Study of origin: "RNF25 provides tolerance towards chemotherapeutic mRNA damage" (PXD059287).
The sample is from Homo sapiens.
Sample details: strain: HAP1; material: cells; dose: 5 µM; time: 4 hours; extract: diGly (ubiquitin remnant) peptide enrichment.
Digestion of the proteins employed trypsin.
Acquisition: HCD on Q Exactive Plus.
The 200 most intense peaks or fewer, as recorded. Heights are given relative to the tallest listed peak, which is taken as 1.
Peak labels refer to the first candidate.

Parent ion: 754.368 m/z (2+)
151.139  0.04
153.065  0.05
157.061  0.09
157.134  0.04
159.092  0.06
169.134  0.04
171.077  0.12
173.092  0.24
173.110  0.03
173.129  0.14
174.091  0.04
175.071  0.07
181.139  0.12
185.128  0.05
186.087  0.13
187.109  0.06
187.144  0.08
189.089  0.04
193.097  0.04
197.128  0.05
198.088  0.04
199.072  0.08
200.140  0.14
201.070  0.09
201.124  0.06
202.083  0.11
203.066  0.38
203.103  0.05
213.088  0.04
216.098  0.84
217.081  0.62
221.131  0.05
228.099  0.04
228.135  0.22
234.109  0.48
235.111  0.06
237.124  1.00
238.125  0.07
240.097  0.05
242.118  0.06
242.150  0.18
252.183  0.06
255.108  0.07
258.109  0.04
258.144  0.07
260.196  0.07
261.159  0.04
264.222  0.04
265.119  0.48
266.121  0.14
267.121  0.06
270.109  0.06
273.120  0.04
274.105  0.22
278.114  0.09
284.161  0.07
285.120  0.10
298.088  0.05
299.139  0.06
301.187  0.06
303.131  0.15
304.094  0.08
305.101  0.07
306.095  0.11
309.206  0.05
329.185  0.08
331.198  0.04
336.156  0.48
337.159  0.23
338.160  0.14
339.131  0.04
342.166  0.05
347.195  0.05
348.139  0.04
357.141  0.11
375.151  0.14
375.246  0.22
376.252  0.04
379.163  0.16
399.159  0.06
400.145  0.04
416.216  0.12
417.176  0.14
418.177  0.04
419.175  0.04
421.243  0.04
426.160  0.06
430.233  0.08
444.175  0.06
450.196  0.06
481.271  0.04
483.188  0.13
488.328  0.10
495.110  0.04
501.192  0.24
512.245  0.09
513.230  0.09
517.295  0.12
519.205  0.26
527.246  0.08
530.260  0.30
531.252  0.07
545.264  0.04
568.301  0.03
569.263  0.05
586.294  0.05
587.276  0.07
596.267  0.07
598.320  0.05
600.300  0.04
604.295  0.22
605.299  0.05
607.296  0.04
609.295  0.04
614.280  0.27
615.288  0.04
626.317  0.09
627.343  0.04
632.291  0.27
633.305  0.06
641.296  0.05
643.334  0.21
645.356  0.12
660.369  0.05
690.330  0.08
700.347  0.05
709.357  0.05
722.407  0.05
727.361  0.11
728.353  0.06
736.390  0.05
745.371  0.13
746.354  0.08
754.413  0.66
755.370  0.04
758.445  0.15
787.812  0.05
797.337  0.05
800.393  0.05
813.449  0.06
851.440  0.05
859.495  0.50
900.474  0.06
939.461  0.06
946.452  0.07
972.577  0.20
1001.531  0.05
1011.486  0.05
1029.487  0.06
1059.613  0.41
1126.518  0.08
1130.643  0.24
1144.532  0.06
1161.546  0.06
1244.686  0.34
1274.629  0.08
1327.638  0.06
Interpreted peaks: y2 +QS at 234.109; y3 +I at 347.195; b2 +SD at 203.066; b3 +A at 274.105; b4 +T at 375.151; b6 +SG at 519.205; b7 +I at 632.291; b8 +L at 745.371; b10 +NS at 946.452; b12 +TN at 1161.546; b13 +I at 1274.629; y2-H2O at 216.098; y2-NH3 at 217.081; y3-H2O at 329.185; y5-NH3 at 545.264; b4-H2O at 357.141; b5-H2O at 444.175; b6-H2O at 501.192; b7-H2O at 614.280; b8-H2O at 727.361; b11-H2O at 1029.487; a2 at 175.071; a7 at 604.295; int(SGI) at 258.144; int(NST-H2O) at 285.120; int(NST) at 303.131; int(LNST) at 416.216; int(NSTN) at 417.176; y2 isotope at 235.111; int(NSTN) isotope at 418.177; a7 isotope at 605.299; b7-H2O isotope at 615.288
Candidate: SDATSGILNSTNIQS
Posterior probability: 0.99
Share of listed intensity explained: 30%
Cleavages seen: 9 of 14
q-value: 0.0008
Species: Homo sapiens